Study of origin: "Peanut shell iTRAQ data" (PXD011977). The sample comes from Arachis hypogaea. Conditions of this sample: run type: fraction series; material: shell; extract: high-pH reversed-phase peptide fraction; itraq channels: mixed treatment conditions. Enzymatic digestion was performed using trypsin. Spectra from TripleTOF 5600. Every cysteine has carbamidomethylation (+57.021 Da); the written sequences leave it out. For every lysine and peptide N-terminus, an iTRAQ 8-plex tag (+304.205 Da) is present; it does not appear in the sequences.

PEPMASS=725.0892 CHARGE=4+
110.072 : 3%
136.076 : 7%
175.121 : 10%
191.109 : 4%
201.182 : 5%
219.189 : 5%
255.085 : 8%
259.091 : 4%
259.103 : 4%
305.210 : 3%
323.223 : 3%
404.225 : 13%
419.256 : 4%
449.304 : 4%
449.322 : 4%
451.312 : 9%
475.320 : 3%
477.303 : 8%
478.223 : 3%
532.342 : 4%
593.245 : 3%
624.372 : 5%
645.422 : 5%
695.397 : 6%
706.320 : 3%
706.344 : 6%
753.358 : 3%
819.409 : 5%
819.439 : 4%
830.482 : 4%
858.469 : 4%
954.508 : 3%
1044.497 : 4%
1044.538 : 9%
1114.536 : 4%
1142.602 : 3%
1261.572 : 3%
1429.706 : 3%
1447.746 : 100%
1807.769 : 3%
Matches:
- LHFHDCFVN[Deamidated]GCDASILLDDTSR - 0.75
- LHFHDCFVNGCDASILLDDTSR via the M+1 peak - 0.05
Explained peaks, assuming the first:
110.072 → imm(H)
175.121 → y1
305.210 → whole tag
478.223 → y4
593.245 → y5
706.344 → y6
819.409 → y7
954.508 → b5
1114.536 → b6
1807.769 → b12